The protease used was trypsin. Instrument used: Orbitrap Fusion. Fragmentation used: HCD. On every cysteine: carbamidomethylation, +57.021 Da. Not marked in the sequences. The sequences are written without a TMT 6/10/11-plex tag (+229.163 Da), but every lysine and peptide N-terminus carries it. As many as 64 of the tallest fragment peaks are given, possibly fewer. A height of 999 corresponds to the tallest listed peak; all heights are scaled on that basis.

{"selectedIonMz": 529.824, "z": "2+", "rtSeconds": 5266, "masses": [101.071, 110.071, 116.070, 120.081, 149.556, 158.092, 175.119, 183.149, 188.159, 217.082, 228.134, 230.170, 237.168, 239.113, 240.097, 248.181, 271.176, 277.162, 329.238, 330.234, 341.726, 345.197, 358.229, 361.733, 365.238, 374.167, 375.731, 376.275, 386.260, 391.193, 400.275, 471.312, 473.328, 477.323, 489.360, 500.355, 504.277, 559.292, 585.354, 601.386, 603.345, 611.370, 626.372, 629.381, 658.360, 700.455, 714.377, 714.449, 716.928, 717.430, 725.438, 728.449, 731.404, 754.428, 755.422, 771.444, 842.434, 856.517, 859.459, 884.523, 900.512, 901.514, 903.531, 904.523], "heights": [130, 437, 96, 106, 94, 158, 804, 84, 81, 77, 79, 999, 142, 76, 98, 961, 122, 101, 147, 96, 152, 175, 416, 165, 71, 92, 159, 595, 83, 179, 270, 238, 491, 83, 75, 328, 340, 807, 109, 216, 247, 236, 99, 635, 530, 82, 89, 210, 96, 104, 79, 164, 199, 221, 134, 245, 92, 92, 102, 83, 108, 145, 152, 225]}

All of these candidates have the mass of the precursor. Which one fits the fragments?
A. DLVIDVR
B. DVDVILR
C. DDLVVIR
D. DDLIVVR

B. Per candidate, the matched b and y ions number 4 for A, 8 for B, 5 for C and 4 for D.

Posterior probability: 0.95
Peak assignments:
* 175.12 = y(1)
* 500.36 = y(4)
* 714.45 = y(6)
* 345.20 = b(1)
* 559.29 = b(3)
* 658.36 = b(4)
* 771.44 = b(5)
* 884.52 = b(6)
* 158.09 = y(1)-17
* 271.18 = y(2)-17
* 230.17 = cleaved tag
Likely interfering peptide: QLGTVQQVISER (3+, m/z 529.64): y(3) 391.19, b(2) 471.31, y(4) 504.28, y(5) 603.35, b(4) 629.38, b(5) 728.45, y(6) 731.40, y(7) 859.46